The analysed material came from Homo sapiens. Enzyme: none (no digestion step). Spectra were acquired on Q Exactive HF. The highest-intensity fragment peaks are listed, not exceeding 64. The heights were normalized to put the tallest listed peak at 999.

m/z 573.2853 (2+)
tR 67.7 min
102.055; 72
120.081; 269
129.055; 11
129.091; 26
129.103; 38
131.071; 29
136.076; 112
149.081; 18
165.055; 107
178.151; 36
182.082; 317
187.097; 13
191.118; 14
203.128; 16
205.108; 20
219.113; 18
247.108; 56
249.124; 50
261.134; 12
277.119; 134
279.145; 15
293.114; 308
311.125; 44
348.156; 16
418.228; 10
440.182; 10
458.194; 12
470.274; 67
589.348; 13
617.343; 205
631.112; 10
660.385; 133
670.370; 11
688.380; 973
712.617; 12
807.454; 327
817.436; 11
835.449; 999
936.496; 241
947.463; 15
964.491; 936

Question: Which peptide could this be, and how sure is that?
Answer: RIAEFAFEY
Match confidence: high, 99%
Close rivals: none in contention

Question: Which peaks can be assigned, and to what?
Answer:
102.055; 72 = imm(E)
120.081; 269 = imm(F)
129.055; 11 = ?
129.091; 26 = ?
129.103; 38 = ?
131.071; 29 = ?
136.076; 112 = imm(Y)
149.081; 18 = ?
165.055; 107 = ?
178.151; 36 = ?
182.082; 317 = y1
187.097; 13 = ?
191.118; 14 = internal-FA-CO
203.128; 16 = ?
205.108; 20 = ?
219.113; 18 = internal-FA
247.108; 56 = ?
249.124; 50 = internal-EF-CO
261.134; 12 = ?
277.119; 134 = internal-EF
279.145; 15 = ?
293.114; 308 = y2-H2O
311.125; 44 = y2
348.156; 16 = internal-AEF
418.228; 10 = b7++
440.182; 10 = y3-H2O
458.194; 12 = y3
470.274; 67 = b4
589.348; 13 = a5
617.343; 205 = b5
631.112; 10 = ?
660.385; 133 = a6
670.370; 11 = b6-H2O
688.380; 973 = b6
712.617; 12 = ?
807.454; 327 = a7
817.436; 11 = b7-H2O
835.449; 999 = b7
936.496; 241 = a8
947.463; 15 = b8-NH3
964.491; 936 = b8

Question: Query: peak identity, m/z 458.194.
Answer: The peak at m/z 458.194 belongs to y3, i.e. the last 3 residues (FEY), charge 1+.

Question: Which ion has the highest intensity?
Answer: The peak at m/z 835.449 belongs to b7, i.e. the first 7 residues (RIAEFAF), charge 1+.

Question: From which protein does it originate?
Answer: Isocitrate dehydrogenase [NAD] subunit alpha, mitochondrial (IDH3A, P50213), residues 178 to 186.

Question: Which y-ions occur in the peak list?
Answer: y1, y2 and y3.